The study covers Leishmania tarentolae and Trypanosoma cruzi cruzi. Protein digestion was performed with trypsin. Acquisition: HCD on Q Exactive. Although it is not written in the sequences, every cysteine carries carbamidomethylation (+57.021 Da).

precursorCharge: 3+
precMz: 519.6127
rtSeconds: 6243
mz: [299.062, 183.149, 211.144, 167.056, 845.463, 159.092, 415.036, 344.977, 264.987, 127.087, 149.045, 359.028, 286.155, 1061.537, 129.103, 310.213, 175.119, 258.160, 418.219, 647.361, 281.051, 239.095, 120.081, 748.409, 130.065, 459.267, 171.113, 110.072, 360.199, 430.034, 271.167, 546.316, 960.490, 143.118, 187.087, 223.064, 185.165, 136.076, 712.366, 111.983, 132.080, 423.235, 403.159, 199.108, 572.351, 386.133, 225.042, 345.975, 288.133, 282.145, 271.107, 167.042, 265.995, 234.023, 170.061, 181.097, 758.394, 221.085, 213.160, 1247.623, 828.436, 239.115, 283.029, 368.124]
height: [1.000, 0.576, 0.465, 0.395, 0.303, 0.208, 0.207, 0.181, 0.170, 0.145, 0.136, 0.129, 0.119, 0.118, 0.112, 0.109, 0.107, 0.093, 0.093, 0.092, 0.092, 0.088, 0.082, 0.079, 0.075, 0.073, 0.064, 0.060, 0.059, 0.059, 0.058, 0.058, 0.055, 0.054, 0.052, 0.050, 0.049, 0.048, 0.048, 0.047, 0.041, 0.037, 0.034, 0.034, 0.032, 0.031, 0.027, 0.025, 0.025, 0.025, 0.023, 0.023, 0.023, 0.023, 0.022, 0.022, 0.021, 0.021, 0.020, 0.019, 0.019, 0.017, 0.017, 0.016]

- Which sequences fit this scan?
  PLVWTDPTTKGWR
Confidence: 99%
Alternative assignments: none close

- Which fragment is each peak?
  159.092 (immonium W) | 175.119 (y1) | 183.149 (a2) | 211.144 (b2) | 310.213 (b3) | 403.159 (WTD internal) | 418.219 (y3) | 423.235 (y7++) | 546.316 (y4) | 647.361 (y5) | 712.366 (b6) | 748.409 (y6) | 828.436 (y7-NH3) | 845.463 (y7) | 960.490 (y8) | 1061.537 (y9) | 1247.623 (y10)